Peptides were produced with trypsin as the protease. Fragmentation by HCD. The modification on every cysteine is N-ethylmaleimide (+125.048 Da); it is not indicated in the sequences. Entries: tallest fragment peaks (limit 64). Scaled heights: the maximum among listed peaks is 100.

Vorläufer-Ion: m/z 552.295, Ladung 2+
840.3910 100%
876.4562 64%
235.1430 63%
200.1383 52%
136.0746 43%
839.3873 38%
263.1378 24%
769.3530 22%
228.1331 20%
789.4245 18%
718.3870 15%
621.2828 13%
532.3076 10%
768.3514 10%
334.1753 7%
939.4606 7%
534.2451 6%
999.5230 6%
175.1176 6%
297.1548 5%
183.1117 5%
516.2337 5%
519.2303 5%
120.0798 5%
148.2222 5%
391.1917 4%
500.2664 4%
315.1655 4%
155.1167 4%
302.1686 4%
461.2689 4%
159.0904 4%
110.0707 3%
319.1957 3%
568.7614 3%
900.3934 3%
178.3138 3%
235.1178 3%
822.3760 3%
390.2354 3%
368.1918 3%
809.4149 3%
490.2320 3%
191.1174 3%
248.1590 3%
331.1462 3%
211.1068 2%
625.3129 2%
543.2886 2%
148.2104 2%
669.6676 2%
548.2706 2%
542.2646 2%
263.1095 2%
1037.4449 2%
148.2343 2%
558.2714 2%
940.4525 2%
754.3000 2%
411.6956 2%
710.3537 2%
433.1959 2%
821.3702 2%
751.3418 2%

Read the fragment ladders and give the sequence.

Precursor neutral mass is 1102.575 Da (m/z 552.295, charge state 2+).

y ladder as read from the C-terminus, with water plus a proton (19.018) as the base:
y2 248.1590: +229.1412 = tentatively K + T, order unknown
y3 319.1957: +71.0367 = A
y4 390.2354: +71.0397 = A
y5 461.2689: +71.0335 = A
y6 532.3076: +71.0387 = A
y7 718.3870: +186.0794 = W
y8 789.4245: +71.0375 = A
y9 876.4562: +87.0317 = S
Gap from the last y ion to MH+: 227.13 = tentatively A + R, or L/I + N, or Q + V, order unknown

With a proton (1.007) as the starting point, the b ladder from the N-terminus reads:
b2 228.1331: +227.1258 = tentatively A + R, or L/I + N, or Q + V, order unknown
b3 315.1655: +87.0324 = S

What the steps support is [227.1258]SAWAAAA[229.1412]; they leave the rest open.

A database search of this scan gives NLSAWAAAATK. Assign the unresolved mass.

- NL: calculated 227.127, observed 227.1258
- TK: calculated 229.143, observed 229.1412
Total: 1102.577 Da calculated, 1102.575 Da from the precursor.

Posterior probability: 99%
Identified fragments: {"y2": 248.1590, "y3": 319.1957, "y4": 390.2354, "y5": 461.2689, "y6": 532.3076, "y7": 718.3870, "y8": 789.4245, "y9": 876.4562, "b2": 228.1331, "b3": 315.1655, "y3-NH3": 302.1686, "b2-NH3": 211.1068, "b3-H2O": 297.1548, "b4-H2O": 368.1918, "b6-H2O": 625.3129, "b10-H2O": 939.4606, "b10-NH3": 940.4525, "a2": 200.1383, "p-H2O(2+)": 543.2886, "W immonium": 159.0904}